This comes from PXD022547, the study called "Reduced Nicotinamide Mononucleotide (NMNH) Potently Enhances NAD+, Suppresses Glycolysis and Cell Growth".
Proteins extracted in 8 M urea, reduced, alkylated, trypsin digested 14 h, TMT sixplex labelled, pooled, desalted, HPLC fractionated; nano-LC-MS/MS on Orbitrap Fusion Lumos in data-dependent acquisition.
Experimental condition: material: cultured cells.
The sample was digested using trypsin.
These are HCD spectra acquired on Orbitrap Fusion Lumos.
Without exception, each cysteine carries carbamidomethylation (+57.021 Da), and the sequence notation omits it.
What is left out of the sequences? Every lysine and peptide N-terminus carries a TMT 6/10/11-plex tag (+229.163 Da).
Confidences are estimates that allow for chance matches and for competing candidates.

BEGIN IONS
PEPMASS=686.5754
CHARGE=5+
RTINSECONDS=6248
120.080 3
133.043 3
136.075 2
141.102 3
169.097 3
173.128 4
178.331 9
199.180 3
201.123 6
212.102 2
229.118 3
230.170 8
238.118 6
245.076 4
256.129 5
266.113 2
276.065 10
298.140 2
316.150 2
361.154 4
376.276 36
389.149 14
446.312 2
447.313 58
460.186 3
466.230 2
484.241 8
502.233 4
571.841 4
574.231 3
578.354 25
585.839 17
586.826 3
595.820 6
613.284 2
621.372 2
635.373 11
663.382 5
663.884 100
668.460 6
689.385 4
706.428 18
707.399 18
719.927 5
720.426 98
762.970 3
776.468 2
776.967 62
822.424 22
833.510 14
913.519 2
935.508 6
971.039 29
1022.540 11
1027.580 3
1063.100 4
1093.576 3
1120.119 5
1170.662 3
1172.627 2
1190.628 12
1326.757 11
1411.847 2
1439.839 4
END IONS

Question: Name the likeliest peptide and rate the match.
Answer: LGRPTLSSEVGIIICDIANPASLDEMAK
ID confidence: high, 99%
Not ruled out: none in contention

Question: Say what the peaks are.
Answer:
y1	376.28
y2	447.31
y3	578.35
y4	707.40
y5	822.42
y6	935.51
y7	1022.54
y8	1093.58
y9	1190.63
y9++	595.82
b9	1170.66
b9++	585.84
b10++	635.37
b11	1326.76
b11++	663.88
b12	1439.84
b12++	720.43
b13++	776.97
b14++	833.51
b15++	913.52
b16++	971.04
b17++	1027.58
b18++	1063.10
b19++	1120.12
y4-H2O	689.39
y9-H2O	1172.63
a12	1411.85
internal-PA-CO	141.10
internal-PA	169.10
internal-LS-CO	173.13
internal-LS	201.12
internal-NP	212.10
internal-EV	229.12
internal-PAS-H2O	238.12
internal-DE	245.08
internal-PAS	256.13
internal-CD	276.07
internal-SEV-H2O	298.14
internal-SEV	316.15
internal-ICD	389.15
internal-CDIA	460.19
internal-PASLD	484.24
internal-IICD	502.23
internal-PASLDE	613.28
imm. C(cam)	133.04
whole tag	230.17

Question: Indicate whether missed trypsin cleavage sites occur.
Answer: Zero.

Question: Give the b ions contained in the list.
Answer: b9, b10, b11, b12, b13, b14, b15, b16, b17, b18 and b19.

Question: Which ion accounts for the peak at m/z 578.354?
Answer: At m/z 578.354 the ion is y3, which denotes the last 3 residues (MAK), charge 1+.